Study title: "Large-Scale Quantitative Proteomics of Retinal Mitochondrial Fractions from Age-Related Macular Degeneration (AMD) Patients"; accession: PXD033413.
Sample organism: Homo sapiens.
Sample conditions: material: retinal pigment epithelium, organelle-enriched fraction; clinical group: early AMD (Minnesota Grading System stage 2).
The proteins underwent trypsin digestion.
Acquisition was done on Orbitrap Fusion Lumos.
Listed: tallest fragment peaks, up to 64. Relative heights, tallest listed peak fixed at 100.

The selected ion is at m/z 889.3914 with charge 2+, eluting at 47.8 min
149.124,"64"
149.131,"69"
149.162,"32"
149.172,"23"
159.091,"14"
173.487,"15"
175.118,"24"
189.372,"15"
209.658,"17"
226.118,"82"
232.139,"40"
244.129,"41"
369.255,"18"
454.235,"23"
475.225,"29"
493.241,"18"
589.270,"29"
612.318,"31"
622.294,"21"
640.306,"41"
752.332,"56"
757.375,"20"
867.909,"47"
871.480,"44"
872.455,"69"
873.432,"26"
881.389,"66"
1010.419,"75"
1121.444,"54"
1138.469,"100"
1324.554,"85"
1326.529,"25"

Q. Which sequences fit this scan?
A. [-17.0265]-QVDKWQEEYNGGEGR [near certain, 99%]

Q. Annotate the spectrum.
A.
159.091	imm W
175.118	y1
232.139	y2
244.129	internal-DK
454.235	b4
475.225	y5
589.270	y6
612.318	a5
622.294	b5-H2O
640.306	b5
752.332	y7
881.389	y8
1010.419	y9
1121.444	y10-NH3
1138.469	y10
1324.554	y11

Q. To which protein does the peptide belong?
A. Receptor-type tyrosine-protein phosphatase mu (PTPRM, P28827), residues 1370 to 1384.

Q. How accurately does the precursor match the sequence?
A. The theoretical value, m/z 889.3924, yields a relative error of -1.2 ppm.